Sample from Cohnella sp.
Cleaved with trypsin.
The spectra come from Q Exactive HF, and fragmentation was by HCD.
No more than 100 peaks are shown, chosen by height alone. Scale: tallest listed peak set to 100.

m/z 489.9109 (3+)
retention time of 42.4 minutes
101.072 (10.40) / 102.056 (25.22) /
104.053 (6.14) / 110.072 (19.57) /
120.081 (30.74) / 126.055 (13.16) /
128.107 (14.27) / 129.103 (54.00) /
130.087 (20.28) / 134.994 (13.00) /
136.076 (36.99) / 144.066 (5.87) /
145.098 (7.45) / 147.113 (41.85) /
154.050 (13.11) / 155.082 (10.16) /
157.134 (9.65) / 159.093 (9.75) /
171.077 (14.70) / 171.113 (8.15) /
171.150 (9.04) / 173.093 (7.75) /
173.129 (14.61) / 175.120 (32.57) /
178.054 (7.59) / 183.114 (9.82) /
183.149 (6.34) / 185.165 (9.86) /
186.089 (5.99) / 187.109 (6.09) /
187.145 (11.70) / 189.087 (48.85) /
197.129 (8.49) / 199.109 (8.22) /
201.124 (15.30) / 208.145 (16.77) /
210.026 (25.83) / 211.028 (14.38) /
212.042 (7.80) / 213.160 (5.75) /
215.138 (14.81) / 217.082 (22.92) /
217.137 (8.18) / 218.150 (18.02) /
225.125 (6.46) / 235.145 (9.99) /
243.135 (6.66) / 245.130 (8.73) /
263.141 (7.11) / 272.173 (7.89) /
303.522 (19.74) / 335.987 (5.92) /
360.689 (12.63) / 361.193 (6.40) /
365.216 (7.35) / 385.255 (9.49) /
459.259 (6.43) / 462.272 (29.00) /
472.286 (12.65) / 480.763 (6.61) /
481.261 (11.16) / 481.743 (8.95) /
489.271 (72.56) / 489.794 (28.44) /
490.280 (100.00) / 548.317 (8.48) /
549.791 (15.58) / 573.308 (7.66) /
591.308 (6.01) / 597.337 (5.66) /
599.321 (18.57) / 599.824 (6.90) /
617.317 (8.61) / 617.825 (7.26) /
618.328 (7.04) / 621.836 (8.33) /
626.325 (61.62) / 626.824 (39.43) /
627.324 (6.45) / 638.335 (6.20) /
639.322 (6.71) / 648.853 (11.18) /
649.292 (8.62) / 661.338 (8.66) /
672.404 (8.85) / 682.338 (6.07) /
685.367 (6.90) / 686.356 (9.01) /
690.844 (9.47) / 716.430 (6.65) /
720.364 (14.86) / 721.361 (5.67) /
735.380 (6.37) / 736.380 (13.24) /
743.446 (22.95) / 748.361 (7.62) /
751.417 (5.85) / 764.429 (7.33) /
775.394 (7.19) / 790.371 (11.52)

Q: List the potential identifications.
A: SEFREVEEPFAK
Confidence: 99%
Other candidates: none

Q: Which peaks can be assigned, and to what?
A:
ion	m/z
y1+	147.113
y2+	218.150
y3+	365.216
y3++	183.114
y4+	462.272
y5+	591.308
y6+	720.364
y6++	360.689
y10++	626.325
y11++	690.844
b2+	217.082
b5+	649.292
b6+	748.361
y1-H2O+	129.103
y1-NH3+	130.087
y2-NH3+	201.124
y5-H2O+	573.308
y10-H2O++	617.317
y11-NH3++	682.338
a2+	189.087
imm E	102.056
imm F	120.081
y6++ iso1	361.193
y10++ iso1	626.824
y10++ iso2	627.324
y6+ iso1	721.361

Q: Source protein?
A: Adenylosuccinate lyase (purB, A0ABT6TMW2, Cohnella hashimotonis), residues 246 to 257.

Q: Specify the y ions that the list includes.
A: y1, y2, y3, y4, y5, y6, y10 and y11.

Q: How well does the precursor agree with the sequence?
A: Computed m/z 489.9087, giving +4.6 ppm error.

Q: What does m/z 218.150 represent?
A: m/z 218.150 represents y2+, namely the last 2 residues (AK), charge 1+.